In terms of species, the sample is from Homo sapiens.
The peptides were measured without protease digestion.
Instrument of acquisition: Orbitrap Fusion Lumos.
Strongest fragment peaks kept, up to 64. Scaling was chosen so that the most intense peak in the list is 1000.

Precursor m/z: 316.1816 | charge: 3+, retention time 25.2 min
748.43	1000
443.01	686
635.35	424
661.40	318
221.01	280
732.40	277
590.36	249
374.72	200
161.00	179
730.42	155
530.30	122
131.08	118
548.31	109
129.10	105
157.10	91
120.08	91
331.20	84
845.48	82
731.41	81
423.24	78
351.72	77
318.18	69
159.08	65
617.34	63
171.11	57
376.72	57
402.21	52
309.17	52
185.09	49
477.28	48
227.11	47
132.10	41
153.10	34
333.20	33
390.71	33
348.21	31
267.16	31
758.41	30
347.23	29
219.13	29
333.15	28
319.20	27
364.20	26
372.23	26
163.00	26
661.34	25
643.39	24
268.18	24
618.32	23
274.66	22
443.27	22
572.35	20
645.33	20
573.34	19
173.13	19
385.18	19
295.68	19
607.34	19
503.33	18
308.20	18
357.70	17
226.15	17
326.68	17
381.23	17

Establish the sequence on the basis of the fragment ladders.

At charge 3+, a precursor m/z of 316.1816 gives a neutral mass of 945.523 Da.

y ladder, read from the C-terminal end, beginning with water plus a proton (19.018):
y1 132.10: +113.08 = L/I
y2 219.13: +87.03 = S
y3 347.23: +128.10 = K
y4 503.33: +156.10 = R
y5 590.36: +87.03 = S
y6 661.40: +71.04 = A
y7 748.43: +87.03 = S
y8 845.48: +97.05 = P
MH+ exceeds the last y ion by 101.05, corresponding to T

Answer: the peptide is TPSASRKSL, with calculated mass 945.524 Da. The mass differences alone cannot distinguish L from I.

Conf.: 99%
Ions assigned: 131.08 -> int SA-CO | 132.10 -> y1 | 157.10 -> int PS-CO | 159.08 -> int SA | 171.11 -> a2 | 185.09 -> int PS | 219.13 -> y2 | 295.68 -> y5^2 | 331.20 -> y6^2 | 347.23 -> y3 | 372.23 -> int SRK | 374.72 -> y7^2 | 402.21 -> int SASR | 423.24 -> y8^2 | 443.27 -> int ASRK | 503.33 -> y4 | 572.35 -> y5-H2O | 573.34 -> y5-NH3 | 590.36 -> y5 | 643.39 -> y6-H2O | 661.40 -> y6 | 730.42 -> y7-H2O | 731.41 -> y7-NH3 | 748.43 -> y7 | 845.48 -> y8